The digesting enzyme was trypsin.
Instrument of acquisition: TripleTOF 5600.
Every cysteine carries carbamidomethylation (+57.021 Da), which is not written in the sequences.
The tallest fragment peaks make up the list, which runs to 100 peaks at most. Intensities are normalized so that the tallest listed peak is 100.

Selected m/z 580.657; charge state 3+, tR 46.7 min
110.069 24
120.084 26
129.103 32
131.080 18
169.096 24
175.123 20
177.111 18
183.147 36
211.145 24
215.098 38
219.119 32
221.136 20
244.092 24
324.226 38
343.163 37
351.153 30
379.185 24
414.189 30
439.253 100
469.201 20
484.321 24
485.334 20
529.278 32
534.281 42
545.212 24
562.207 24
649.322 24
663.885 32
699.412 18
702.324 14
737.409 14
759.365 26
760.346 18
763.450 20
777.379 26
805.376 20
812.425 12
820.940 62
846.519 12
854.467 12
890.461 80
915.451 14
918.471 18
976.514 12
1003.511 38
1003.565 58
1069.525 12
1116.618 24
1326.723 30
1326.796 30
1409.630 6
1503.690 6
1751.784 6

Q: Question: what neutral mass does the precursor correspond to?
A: Mass (neutral) 1738.949 Da, computed as (m/z − 1.00728) × 3.

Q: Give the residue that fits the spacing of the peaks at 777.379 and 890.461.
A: Between the peaks lies a gap of 113.082, matching leucine or isoleucine (L/I), for which the residue mass is 113.084.

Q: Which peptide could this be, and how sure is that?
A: VDQAPLILIQDGDSKK
Est. probability: 0.99

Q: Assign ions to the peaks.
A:
890.461: y8
820.940: y15 2+
534.281: y5
343.163: b3
129.103: y1-H2O
663.885: y12 2+
759.365: y7-H2O
777.379: y7
649.322: y6
1116.618: y10
699.412: y13 2+
760.346: y7-NH3
737.409: b7
812.425: y15-NH3 2+

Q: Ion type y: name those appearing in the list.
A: y5, y6, y7, y8, y10, y12, y13 and y15.

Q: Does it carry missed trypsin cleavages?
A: 1 missed, following K15.